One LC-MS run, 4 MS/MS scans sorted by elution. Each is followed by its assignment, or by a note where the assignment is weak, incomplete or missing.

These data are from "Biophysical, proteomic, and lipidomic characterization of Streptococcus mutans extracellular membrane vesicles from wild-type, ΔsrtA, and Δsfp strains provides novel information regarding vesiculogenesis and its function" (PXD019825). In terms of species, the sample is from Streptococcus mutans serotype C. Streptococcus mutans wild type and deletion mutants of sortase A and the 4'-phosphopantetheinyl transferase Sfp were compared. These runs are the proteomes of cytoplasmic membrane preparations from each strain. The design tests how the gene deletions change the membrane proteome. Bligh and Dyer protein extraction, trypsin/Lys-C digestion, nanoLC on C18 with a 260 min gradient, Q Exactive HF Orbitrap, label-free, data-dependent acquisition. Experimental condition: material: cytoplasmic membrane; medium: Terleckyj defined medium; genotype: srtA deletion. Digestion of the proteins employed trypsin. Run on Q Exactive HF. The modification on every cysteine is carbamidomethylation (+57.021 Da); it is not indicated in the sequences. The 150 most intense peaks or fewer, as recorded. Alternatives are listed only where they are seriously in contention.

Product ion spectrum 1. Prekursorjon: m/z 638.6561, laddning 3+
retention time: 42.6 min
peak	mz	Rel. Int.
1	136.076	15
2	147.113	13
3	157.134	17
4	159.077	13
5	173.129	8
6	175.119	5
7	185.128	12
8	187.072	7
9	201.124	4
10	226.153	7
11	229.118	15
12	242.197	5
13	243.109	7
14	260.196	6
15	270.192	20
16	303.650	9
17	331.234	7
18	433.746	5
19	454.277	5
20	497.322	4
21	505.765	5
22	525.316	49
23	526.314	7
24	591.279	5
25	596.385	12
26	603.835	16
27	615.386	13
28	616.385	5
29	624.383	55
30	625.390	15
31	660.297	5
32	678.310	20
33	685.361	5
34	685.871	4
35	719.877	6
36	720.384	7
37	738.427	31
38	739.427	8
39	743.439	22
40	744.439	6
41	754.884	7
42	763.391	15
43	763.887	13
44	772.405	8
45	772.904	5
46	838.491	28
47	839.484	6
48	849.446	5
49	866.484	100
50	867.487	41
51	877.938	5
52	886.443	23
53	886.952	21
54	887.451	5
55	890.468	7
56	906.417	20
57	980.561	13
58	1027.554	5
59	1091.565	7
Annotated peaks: no assignments
Leading candidate: unknown

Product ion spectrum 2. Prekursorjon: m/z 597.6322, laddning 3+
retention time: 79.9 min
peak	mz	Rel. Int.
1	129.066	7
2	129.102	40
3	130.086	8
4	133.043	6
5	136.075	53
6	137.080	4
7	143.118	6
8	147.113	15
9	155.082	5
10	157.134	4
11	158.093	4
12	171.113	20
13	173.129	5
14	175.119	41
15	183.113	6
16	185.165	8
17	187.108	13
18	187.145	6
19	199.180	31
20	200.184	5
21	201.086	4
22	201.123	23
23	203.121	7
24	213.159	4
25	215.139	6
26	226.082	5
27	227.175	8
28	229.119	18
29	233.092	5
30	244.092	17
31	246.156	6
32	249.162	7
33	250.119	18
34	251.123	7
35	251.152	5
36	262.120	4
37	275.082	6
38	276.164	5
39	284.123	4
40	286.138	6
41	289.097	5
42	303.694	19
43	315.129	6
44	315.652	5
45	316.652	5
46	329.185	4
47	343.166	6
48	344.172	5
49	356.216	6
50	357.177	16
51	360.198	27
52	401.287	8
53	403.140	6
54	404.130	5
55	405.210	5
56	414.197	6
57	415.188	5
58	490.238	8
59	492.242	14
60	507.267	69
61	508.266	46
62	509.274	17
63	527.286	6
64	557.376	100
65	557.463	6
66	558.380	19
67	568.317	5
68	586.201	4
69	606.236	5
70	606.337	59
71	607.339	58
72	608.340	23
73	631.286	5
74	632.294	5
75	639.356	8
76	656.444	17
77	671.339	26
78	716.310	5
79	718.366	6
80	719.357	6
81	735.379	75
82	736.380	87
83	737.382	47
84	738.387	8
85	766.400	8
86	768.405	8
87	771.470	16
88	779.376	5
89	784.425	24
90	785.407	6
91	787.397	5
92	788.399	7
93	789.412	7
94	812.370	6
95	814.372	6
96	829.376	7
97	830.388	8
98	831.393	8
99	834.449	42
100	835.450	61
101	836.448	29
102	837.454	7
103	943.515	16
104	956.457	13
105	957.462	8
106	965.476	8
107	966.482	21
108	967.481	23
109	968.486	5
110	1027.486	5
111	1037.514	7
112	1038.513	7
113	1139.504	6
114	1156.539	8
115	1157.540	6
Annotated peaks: no assignments
Leading candidate: not identified

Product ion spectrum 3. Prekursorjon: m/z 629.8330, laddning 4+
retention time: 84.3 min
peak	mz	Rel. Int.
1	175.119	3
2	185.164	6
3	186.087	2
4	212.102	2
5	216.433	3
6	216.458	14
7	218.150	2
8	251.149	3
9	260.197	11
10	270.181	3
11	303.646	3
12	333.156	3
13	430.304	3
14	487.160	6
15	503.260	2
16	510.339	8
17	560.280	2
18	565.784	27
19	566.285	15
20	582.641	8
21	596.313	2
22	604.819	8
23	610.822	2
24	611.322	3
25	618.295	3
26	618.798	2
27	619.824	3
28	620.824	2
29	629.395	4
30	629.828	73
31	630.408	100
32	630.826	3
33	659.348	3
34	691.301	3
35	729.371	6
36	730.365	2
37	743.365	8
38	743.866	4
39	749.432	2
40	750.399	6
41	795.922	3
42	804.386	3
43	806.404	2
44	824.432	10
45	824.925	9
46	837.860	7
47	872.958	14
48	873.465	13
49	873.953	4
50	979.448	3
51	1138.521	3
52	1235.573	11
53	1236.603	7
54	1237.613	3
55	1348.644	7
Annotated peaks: no assignments
Leading candidate: no peptide assigned

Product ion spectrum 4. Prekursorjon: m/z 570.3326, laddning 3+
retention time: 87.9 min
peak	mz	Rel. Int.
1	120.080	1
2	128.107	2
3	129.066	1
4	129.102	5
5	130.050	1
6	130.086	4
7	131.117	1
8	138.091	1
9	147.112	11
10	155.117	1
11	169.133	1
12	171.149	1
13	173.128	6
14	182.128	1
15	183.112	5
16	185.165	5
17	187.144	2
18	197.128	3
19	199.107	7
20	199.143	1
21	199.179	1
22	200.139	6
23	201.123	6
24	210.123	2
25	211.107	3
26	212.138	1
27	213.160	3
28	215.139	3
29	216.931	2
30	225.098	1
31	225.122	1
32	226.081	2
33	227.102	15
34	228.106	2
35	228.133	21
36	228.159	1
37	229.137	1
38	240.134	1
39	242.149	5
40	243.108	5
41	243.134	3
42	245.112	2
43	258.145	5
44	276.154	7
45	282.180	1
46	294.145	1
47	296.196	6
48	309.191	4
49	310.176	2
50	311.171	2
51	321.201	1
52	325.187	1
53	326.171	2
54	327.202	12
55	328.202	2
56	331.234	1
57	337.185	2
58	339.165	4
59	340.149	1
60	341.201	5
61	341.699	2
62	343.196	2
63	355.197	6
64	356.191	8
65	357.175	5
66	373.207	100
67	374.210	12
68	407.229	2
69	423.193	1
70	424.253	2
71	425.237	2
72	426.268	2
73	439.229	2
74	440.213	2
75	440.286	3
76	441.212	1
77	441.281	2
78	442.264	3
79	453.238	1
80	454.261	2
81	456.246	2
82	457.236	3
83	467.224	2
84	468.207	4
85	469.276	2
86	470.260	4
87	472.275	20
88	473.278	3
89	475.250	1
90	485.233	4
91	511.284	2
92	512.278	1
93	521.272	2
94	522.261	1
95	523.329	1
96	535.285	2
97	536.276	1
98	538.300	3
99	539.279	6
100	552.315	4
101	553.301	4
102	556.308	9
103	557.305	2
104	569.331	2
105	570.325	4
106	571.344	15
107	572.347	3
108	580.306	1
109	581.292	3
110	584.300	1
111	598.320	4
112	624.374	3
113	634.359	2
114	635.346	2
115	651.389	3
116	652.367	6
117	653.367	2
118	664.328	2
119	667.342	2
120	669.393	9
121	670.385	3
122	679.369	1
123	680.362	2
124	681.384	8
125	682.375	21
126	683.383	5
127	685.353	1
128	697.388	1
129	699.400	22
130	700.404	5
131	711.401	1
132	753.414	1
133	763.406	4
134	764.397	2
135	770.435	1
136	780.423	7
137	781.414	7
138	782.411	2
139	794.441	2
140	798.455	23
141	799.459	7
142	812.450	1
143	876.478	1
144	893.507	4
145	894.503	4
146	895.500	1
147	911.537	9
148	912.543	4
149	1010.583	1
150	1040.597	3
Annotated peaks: no assignments
Leading candidate: no confident match